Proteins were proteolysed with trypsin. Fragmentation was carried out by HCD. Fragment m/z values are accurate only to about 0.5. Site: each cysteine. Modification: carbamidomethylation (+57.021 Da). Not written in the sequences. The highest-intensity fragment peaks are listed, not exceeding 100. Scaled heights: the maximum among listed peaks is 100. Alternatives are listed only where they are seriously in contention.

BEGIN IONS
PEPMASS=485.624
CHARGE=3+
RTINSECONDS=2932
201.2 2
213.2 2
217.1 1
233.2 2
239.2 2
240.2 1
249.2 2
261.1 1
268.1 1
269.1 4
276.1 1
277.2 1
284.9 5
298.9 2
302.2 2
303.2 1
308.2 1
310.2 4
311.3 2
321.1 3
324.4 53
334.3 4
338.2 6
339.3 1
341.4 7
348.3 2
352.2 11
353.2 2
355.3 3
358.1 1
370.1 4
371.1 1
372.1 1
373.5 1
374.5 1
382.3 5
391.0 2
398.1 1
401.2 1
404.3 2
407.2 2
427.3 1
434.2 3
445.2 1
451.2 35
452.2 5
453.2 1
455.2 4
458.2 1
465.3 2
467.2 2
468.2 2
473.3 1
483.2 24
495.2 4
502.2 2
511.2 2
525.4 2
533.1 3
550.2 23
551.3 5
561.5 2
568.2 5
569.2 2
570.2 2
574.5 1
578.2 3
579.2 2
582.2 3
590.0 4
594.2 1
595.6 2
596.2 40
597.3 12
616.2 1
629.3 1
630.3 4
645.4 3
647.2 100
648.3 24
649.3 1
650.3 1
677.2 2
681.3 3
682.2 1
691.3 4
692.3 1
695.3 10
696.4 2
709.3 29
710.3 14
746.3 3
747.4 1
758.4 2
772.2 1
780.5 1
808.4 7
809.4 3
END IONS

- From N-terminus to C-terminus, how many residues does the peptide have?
  Residues: 12.

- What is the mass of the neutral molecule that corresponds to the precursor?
  First m/z − 1.00728, then × 3: 1453.850 Da.

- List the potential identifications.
  1) ITHMIIVPVLYR	confident, 99%

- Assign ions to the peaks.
  338.2 y2+, 451.2 y3+, 550.2 y4+, 647.2 y5+, 324.4 y5++, 746.3 y6+, 352.2 b3+, 483.2 b4+, 596.2 b5+, 709.3 b6+, 808.4 b7+, 630.3 y5-NH3+, 691.3 b6-H2O+, 353.2 b3+ isotope, 452.2 y3+ isotope, 551.3 y4+ isotope, 597.3 b5+ isotope, 648.3 y5+ isotope, 692.3 b6-H2O+ isotope, 710.3 b6+ isotope, 747.4 y6+ isotope, 809.4 b7+ isotope

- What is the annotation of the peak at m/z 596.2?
  Peak at m/z 596.2, assigned b5+: the first 5 residues (ITHMI), charge 1+.